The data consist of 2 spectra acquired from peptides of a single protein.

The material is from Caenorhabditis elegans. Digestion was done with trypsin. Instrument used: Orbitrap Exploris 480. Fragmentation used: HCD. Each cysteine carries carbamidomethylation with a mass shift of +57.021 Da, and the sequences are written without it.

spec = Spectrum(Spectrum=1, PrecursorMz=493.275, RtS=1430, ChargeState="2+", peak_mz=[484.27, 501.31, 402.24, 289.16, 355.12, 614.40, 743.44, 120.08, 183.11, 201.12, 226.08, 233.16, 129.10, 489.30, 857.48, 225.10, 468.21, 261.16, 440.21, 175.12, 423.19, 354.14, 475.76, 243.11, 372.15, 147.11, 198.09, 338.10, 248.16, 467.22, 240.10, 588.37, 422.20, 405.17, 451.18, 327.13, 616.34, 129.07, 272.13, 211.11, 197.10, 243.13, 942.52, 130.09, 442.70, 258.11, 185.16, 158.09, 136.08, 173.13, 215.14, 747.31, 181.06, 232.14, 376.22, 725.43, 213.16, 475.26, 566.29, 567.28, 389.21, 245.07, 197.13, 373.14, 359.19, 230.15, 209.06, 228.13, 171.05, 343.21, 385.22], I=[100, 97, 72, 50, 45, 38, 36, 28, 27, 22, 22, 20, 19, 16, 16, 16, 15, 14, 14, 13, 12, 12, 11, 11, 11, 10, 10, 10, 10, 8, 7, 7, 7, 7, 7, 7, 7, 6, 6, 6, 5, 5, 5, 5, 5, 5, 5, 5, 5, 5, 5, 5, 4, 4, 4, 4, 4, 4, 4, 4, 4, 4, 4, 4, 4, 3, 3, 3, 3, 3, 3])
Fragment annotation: 175.12 (y1 +R), 232.14 (y2 +G), 289.16 (y3 +G), 402.24 (y4 +I), 501.31 (y5 +V), 614.40 (y6 +I), 743.44 (y7 +E), 857.48 (y8 +N), 243.11 (b2 +QN), 372.15 (b3 +E), 158.09 (y1-NH3), 272.13 (y3-NH3), 385.22 (y4-NH3), 725.43 (y7-H2O), 225.10 (b2-H2O), 226.08 (b2-NH3), 354.14 (b3-H2O), 355.12 (b3-NH3), 467.22 (b4-H2O), 468.21 (b4-NH3), 566.29 (b5-H2O), 567.28 (b5-NH3), 484.27 (parent-H2O(2+)), 185.16 (int IV-CO), 213.16 (int IV), 215.14 (int EI-CO), 228.13 (int IGG), 243.13 (int EI)
Leading candidate: QNEIVIGGR
Conf.: 99%
Alternatives: n/a

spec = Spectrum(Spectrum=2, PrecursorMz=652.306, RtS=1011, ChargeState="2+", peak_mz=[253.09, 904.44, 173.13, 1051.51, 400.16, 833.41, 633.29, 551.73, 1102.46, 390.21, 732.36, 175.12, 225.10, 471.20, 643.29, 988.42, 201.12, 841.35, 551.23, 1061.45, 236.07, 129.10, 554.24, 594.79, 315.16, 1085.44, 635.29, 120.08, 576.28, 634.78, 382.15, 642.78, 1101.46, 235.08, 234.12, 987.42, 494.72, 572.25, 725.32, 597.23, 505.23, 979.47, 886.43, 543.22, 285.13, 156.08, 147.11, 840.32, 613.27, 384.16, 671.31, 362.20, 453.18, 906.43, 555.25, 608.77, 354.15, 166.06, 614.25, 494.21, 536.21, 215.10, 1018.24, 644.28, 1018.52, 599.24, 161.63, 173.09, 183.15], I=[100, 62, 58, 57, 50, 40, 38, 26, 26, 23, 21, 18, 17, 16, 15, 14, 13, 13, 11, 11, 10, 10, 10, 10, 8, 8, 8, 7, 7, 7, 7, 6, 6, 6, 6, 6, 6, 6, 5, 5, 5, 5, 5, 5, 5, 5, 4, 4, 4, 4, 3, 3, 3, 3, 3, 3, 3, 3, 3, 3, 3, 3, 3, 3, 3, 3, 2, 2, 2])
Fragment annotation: 175.12 (y1 +R), 390.21 (y4 +GSA), 505.23 (y5 +D), 576.28 (y6 +A), 633.29 (y7 +G), 732.36 (y8 +V), 833.41 (y9 +T), 904.44 (y10 +A), 1051.51 (y11 +F), 594.79 (y12(2+) +H), 253.09 (b2 +DH), 400.16 (b3 +F), 471.20 (b4 +A), 572.25 (b5 +T), 671.31 (b6 +V), 886.43 (y10-H2O), 235.08 (b2-H2O), 382.15 (b3-H2O), 453.18 (b4-H2O), 554.24 (b5-H2O), 225.10 (a2), 643.29 (parent-H2O(2+)), 173.09 (int AT), 173.13 (int TV-CO), 201.12 (int TV), 285.13 (int HF), 120.08 (imm. F)
Leading candidate: DHFATVGADGSAR
Conf.: 99%
Alternatives: n/a

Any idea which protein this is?
WD_REPEATS_REGION domain-containing protein (swan-1, Q93758).

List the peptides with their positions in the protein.
QNEIVIGGR (36-44), DHFATVGADGSAR (236-248).

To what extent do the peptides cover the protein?
Of 388 residues, they cover 22 (6%).